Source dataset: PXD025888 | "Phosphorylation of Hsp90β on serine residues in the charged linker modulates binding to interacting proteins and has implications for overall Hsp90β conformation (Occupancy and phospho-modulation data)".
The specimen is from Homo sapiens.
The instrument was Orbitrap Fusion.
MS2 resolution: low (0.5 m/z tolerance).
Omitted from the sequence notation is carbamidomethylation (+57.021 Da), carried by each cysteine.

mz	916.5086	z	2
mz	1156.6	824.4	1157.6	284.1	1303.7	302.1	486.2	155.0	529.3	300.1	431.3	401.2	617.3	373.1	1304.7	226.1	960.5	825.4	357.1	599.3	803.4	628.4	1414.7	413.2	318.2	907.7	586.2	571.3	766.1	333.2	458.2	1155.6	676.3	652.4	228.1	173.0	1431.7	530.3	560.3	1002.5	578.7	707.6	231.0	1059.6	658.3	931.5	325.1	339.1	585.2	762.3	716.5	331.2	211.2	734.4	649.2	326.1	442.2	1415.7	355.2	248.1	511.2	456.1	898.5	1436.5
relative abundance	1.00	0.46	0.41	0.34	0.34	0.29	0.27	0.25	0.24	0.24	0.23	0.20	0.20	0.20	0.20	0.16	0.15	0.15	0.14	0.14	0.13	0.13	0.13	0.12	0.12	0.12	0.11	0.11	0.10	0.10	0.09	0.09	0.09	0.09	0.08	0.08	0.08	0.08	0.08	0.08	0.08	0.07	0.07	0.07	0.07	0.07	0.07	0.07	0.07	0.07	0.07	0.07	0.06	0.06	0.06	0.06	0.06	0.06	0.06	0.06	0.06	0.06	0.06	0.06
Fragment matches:
- 226.1: y2
- 355.2: y3
- 442.2: y4
- 628.4: y6
- 824.4: y8
- 413.2: y8++
- 960.5: y9
- 1059.6: y10
- 1156.6: y11
- 578.7: y11++
- 1303.7: y12
- 1431.7: y13
- 716.5: y13++
- 766.1: y14++
- 173.0: b2
- 302.1: b3
- 401.2: b4
- 676.3: b6
- 1414.7: y13-NH3
- 284.1: b3-H2O
- 658.3: b6-H2O
- 373.1: a4
- 155.0: y1 or b2-H2O
- 529.3: y5 or b5
- 652.4: y12++ or b12++
- 907.7: precursor-H2O++
- 825.4: y8 13C
- 1157.6: y11 13C
- 1304.7: y12 13C
- 1415.7: y13-NH3 13C
What it could be:
1. ATEVQFPVK(+8)PVVSSEAK(+8): 99%
Modified residues: a heavy SILAC label on K9 and a heavy SILAC label on K17 | Monoisotopic mass: 1831.0062 Da | Share of listed intensity explained: 63% | Source protein: Serine/threonine-protein kinase tousled-like 1 (TLK1, Q9UKI8) | Residues whose order the peaks leave open: A1-T2, P10-V11, V12-S13, A16-K17